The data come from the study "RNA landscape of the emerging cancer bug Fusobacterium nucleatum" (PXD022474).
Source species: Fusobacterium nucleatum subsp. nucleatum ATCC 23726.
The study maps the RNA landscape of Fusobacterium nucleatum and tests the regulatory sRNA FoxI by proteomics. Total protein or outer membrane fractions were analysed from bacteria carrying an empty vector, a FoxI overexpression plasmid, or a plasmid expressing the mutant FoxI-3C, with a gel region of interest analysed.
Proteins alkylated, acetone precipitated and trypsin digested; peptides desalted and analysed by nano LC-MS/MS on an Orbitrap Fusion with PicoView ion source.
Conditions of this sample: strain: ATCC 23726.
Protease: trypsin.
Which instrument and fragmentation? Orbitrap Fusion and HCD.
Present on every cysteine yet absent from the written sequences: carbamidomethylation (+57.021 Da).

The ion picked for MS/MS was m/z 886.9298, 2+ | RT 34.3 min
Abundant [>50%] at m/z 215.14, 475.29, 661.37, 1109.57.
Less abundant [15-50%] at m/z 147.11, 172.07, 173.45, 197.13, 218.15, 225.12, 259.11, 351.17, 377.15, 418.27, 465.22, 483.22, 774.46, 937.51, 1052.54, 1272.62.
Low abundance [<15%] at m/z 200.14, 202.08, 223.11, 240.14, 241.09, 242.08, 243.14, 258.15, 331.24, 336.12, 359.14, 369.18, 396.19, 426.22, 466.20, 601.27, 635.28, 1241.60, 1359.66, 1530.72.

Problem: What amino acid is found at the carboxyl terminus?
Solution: Lysine, symbol K.

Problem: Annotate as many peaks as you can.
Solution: [(147.11, "y1"), (172.07, "int GN"), (200.14, "y2-H2O"), (202.08, "int NS"), (215.14, "a2"), (218.15, "y2"), (225.12, "b2-H2O"), (240.14, "int GSL-H2O"), (241.09, "int GNS-H2O"), (243.14, "b2"), (258.15, "int GSL"), (259.11, "int GNS"), (331.24, "y3"), (336.12, "int YGD"), (396.19, "b4-H2O"), (418.27, "y4"), (475.29, "y5"), (483.22, "b5-H2O"), (661.37, "y6"), (774.46, "y7"), (937.51, "y8"), (1052.54, "y9"), (1109.57, "y10"), (1272.62, "y11"), (1359.66, "y12"), (1530.72, "y14")]

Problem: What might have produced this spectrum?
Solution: EIGNSYGDYLWGSLAK
Estimated probability: 0.99

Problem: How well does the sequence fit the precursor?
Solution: Compared with the calculated m/z (886.9281), the error amounts to +1.9 ppm.

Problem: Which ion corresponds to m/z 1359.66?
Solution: m/z 1359.66 is due to y12, that is, the last 12 residues (SYGDYLWGSLAK), charge 1+.

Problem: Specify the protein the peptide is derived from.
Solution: Periplasmic binding protein (HMPREF0397_1258, D5RDH3), residues 223 to 238.

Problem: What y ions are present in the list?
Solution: y1, y2, y3, y4, y5, y6, y7, y8, y9, y10, y11, y12 and y14.